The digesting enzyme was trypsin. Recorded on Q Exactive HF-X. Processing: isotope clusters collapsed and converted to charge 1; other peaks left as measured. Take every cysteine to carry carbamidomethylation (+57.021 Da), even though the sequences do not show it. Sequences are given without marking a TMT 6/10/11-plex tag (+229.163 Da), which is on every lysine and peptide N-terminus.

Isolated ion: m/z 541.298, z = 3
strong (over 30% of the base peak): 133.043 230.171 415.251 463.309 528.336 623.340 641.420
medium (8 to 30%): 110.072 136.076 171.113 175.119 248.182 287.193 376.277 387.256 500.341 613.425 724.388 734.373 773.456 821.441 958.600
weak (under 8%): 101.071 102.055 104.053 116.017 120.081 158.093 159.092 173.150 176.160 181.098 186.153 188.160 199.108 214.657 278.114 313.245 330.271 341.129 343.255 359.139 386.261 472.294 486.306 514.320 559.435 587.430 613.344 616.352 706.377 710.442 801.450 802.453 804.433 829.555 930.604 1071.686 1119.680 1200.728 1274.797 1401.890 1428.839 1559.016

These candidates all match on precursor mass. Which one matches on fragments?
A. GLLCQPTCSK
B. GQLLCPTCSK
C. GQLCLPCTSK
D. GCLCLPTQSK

B, sequence GQLLCPTCSK.

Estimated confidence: 99%
Interpreted peaks: {"y1": 376.277, "y2": 463.309, "y3": 623.340, "y4": 724.388, "y5": 821.441, "b1": 287.193, "b2": 415.251, "b3": 528.336, "b4": 641.420, "b5": 801.450, "y4-18": 706.377, "a2": 387.256, "a3": 500.341, "a4": 613.425, "a5": 773.456, "internal PT-28": 171.113, "internal PT-18": 181.098, "internal PT": 199.108, "internal CPT-18": 341.129, "internal CPT": 359.139, "Imm-Q": 101.071, "Imm-C(cam)": 133.043, "cleaved tag": 230.171}